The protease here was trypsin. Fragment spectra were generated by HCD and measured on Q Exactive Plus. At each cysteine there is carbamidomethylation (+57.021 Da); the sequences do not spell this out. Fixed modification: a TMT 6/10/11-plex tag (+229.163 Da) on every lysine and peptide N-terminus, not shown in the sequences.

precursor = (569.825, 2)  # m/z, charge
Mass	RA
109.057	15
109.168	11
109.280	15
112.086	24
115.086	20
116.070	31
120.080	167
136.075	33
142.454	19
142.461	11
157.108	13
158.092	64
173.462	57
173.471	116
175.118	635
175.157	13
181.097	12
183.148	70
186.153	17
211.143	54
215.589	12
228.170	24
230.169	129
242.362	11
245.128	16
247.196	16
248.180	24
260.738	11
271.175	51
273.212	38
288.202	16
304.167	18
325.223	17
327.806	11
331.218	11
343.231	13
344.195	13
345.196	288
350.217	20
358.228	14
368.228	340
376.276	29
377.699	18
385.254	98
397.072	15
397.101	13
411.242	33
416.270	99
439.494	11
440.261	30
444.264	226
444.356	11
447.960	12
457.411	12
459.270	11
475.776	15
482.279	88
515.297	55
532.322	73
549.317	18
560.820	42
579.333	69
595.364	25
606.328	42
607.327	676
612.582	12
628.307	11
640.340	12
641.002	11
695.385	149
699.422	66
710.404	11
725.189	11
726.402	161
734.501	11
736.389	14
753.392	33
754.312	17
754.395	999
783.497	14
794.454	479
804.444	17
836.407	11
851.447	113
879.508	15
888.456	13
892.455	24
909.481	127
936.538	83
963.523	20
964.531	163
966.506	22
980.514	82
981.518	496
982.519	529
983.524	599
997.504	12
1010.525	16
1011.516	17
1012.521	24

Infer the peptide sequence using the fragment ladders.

Precursor at m/z 569.825 and 2+, hence neutral mass 1137.635 Da.

The y-ion series, read from the C-terminus, with a start of 19.018 (water plus a proton):
y1 175.118: +156.100 = R
y2 288.202: +113.084 = L/I
y3 385.254: +97.052 = P
y4 532.322: +147.068 = F
y5 695.385: +163.063 = Y
y6 794.454: +99.069 = V
The gap from the last y ion to the whole peptide (MH+) is 344.19, which corresponds to D with the terminal +229.16

b series, N-terminal residue first, counted from a proton (1.007):
b1 345.196: +344.189 = D with the terminal +229.16
b2 444.264: +99.068 = V
b3 607.327: +163.063 = Y
b4 754.395: +147.068 = F
b5 851.447: +97.052 = P
b6 964.531: +113.084 = L/I
Between the last b ion and the whole peptide (MH+ - H2O): 156.10 = R

Spectrum assigned to DVYFPLR (calc. 1137.639 Da). Caveat: nothing in these steps tells L from I.

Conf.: secure
Matched peaks:
mz,ion
112.086,R-NH3 immonium
120.080,F immonium
136.075,Y immonium
157.108,y1-H2O
158.092,y1-NH3
175.118,y1
183.148,int PL-CO
211.143,int PL
230.169,whole tag
245.128,int FP
271.175,y2-NH3
288.202,y2
345.196,b1
368.228,y3-NH3
385.254,y3
416.270,a2
444.264,b2
515.297,y4-NH3
532.322,y4
560.820,parent-H2O++
579.333,a3
607.327,b3
695.385,y5
726.402,a4
736.389,b4-H2O
754.395,b4
794.454,y6
851.447,b5
936.538,a6
964.531,b6